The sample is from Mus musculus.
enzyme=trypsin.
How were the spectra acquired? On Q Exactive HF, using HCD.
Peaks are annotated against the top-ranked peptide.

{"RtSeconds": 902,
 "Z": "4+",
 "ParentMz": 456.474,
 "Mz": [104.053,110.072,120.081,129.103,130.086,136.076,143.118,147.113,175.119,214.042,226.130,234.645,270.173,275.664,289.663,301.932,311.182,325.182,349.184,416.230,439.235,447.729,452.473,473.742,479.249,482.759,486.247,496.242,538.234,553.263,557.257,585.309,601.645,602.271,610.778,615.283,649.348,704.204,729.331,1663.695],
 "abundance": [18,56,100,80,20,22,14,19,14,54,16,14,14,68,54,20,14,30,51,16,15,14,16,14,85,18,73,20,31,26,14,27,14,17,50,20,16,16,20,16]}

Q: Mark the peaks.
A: 104.053 (immonium M) | 110.072 (immonium H) | 175.119 (y_1) | 289.663 (b_5 2+) | 325.182 (b_6 2+) | 349.184 (y_3) | 416.230 (b_8-H2O 2+) | 473.742 (b_9-NH3 2+) | 479.249 (b_4) | 486.247 (y_4) | 538.234 (y_9 2+) | 615.283 (y_5) | 649.348 (b_6) | 729.331 (y_6)

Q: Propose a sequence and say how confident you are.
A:
1) ANRHVAVTNMNEHSSR (confidence 0.99)

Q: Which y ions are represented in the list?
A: y1, y3, y4, y5, y6 and y9.

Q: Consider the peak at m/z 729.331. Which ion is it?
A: The ion at m/z 729.331 is y_6, corresponding to the last 6 residues (NEHSSR), charge 1+.

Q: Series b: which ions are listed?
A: b4, b5 and b6.

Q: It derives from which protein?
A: Kinesin heavy chain isoform 5C (Kif5c, P28738), residues 189 to 204 (not unique: other genes encoding it, 2).